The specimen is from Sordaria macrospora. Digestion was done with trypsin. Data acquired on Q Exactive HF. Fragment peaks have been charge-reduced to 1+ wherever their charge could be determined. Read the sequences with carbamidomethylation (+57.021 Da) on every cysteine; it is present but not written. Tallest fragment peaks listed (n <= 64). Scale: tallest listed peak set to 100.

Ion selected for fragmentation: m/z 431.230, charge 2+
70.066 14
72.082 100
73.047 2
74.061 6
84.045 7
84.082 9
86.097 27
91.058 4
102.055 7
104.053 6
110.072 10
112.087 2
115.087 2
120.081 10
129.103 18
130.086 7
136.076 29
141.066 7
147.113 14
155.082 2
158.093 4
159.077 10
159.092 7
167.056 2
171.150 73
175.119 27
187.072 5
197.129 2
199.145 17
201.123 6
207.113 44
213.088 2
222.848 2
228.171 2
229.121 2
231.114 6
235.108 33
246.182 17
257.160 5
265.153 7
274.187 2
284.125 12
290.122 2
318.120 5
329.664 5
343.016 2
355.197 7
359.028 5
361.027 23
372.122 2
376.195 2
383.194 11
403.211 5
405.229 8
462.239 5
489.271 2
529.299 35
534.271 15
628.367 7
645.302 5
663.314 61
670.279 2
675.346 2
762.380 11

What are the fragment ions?
V immonium 72.08, a2 171.15, y5 663.31, y1 175.12, b2 199.15, y4 534.27, y6 762.38, y3 405.23, E-H2O immonium 84.05, E immonium 102.06, VE-CO internal 201.12, M immonium 104.05, y5-H2O 645.30, y2-NH3 257.16, y1-NH3 158.09, VE internal 229.12, y2 274.19, R-NH3 immonium 112.09

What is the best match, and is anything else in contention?
#1 VVEEMVR (confident)